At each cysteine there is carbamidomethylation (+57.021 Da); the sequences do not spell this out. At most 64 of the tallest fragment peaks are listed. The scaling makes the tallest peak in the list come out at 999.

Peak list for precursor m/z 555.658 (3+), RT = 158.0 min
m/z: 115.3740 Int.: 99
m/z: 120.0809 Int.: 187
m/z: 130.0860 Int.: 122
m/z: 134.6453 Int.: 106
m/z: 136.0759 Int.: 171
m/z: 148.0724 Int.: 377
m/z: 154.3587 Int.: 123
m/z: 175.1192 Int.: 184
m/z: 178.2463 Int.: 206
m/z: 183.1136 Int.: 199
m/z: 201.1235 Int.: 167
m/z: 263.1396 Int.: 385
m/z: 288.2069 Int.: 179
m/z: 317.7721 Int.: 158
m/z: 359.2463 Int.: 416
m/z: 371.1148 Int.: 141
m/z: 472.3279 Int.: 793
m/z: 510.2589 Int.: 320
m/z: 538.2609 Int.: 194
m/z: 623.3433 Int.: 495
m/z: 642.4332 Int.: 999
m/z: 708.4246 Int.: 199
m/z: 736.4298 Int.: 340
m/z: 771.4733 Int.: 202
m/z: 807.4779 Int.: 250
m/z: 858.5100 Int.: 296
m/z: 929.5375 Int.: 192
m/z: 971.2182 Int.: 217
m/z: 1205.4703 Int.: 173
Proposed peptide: PPSLDLLASEGILALR [very high, 99%]
Modified residues: none
Theoretical neutral mass: 1663.9509 Da
Share of listed intensity explained: 61%
Measured neutral mass: 1663.952 Da
Termini: one end was not made by the enzyme
Stretches of unproven order: P1-D5, G11-I12
Identified fragments: y6 642.43, y4 472.33, b6 623.34, y3 359.25, b7 736.43, b5 510.26, y8 858.51, y7 771.47, SL-H2O internal 183.11, y9 929.54, y1 175.12, y2 288.21, SL internal 201.12

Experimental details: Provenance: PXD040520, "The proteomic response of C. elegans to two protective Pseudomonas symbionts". Sample organism: Caenorhabditis elegans. Sample conditions: material: whole body; genotype: wild type; treatment: Pseudomonas lurida MYb11; time: 12 h post L4 (young adult); medium: peptone-free medium plates. The peptides come from proteins digested with trypsin. Run on Orbitrap Fusion Lumos, fragmented with HCD.